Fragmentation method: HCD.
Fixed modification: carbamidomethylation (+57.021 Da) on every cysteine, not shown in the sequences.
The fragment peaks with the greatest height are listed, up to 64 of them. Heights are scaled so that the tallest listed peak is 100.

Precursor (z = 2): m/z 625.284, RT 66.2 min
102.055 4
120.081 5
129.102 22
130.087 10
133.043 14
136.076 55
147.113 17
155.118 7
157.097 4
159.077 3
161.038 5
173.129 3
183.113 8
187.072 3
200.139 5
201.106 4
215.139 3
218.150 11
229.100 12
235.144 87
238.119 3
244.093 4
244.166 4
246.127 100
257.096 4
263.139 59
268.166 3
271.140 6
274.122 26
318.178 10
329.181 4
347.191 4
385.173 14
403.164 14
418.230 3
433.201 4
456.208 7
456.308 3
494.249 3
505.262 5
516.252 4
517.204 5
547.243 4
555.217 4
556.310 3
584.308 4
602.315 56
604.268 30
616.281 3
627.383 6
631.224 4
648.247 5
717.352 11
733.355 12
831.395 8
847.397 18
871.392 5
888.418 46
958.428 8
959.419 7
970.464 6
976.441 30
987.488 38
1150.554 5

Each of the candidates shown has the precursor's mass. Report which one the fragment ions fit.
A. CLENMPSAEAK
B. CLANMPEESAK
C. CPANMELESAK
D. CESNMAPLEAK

A - CLENMPSAEAK. Totals of matched b and y ions: 13 for A, 4 for B, 2 for C and 3 for D.

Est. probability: 99%
Fragment ions:
* 102.055 = imm(E)
* 129.102 = y1-H2O
* 130.087 = y1-NH3
* 133.043 = a1
* 147.113 = y1
* 159.077 = int(SA)
* 200.139 = y2-H2O
* 201.106 = int(MP-CO)
* 218.150 = y2
* 229.100 = int(MP)
* 244.093 = int(EN)
* 246.127 = a2
* 274.122 = b2
* 329.181 = y3-H2O
* 347.191 = y3
* 385.173 = int(PSAE)
* 403.164 = b3
* 418.230 = y4
* 456.208 = int(PSAEA)
* 505.262 = y5
* 517.204 = b4
* 584.308 = y6-H2O
* 602.315 = y6
* 616.281 = prec-H2O^2+
* 631.224 = b5-NH3
* 648.247 = b5
* 733.355 = y7
* 847.397 = y8
* 958.428 = y9-H2O
* 959.419 = y9-NH3
* 976.441 = y9